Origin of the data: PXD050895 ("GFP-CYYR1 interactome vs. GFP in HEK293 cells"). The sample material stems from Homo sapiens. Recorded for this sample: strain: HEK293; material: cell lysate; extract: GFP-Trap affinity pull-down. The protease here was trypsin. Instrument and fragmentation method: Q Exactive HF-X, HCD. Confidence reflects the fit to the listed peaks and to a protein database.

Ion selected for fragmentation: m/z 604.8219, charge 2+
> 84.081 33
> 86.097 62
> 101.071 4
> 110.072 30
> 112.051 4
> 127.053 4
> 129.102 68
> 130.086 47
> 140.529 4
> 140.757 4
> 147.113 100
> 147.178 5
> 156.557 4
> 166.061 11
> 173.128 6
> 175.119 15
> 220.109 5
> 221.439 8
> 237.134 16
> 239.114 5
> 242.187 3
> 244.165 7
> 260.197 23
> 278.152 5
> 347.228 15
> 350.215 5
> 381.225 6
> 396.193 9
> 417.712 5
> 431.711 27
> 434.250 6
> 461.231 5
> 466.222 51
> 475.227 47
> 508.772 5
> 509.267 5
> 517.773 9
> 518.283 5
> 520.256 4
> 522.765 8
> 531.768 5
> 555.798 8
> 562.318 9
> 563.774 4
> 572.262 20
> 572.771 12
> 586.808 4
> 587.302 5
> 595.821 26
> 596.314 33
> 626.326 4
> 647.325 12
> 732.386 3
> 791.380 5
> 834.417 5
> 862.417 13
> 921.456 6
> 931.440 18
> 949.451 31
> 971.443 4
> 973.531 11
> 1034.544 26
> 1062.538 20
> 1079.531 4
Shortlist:
1. [Gln->pyro-Glu]-QIRHESGASIK, probability 0.99
Monoisotopic mass: 1207.6309 Da
Precursor mass error: -1.4 ppm
Explained intensity: 77%
Backbone bonds with an ion: 7 of 10
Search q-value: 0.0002
Organism: Homo sapiens
Residues the ladder does not order: Q1-R3, S6-G7
Ions assigned: {"y1": 147.113, "y1-H2O": 129.102, "imm. L/I": 86.097, "b9-H2O 2+": 466.222, "b9 2+": 475.227, "y1-NH3": 130.086, "imm. K-NH3": 84.081, "prec-NH3 2+": 596.314, "b9": 949.451, "imm. H": 110.072, "b8 2+": 431.711, "a10": 1034.544, "prec-H2O 2+": 595.821, "y2": 260.197, "b10": 1062.538, "b9-H2O": 931.440, "y3": 347.228, "b8": 862.417, "b5": 647.325, "y6": 562.318, "b7 2+": 396.193, "b10-H2O 2+": 522.765, "a9": 921.456, "b3": 381.225, "b4": 518.283, "a8": 834.417, "b7": 791.380, "b10 2+": 531.768, "imm. Q": 101.071, "y2-H2O": 242.187}